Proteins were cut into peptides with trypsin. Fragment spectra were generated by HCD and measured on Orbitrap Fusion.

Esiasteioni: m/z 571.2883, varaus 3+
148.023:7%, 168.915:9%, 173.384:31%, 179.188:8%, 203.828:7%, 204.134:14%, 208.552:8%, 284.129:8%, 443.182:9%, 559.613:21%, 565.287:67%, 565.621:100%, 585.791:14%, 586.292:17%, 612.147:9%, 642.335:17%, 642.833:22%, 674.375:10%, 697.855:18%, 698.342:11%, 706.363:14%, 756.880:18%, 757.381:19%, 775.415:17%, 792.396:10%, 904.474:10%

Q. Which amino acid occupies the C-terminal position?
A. K = lysine.

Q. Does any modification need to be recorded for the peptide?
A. Yes, it has deamidation on Q13.

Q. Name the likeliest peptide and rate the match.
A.
#1 QATQIEHETEVLQ(+0.98)GK - 95%

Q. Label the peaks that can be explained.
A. y2 +GK 204.134, y6 674.375, y7 +T 775.415, y8 +E 904.474, y10++ +EH 585.791, y11++ +I 642.335, y12++ +Q 706.363, y13++ +T 756.880, y14++ +A 792.396, y12-NH3++ 697.855, b3-NH3 284.129, p-H2O+++ 565.287, p-NH3+++ 565.621, y10++ iso1 586.292, y11++ iso1 642.833, y13++ iso1 757.381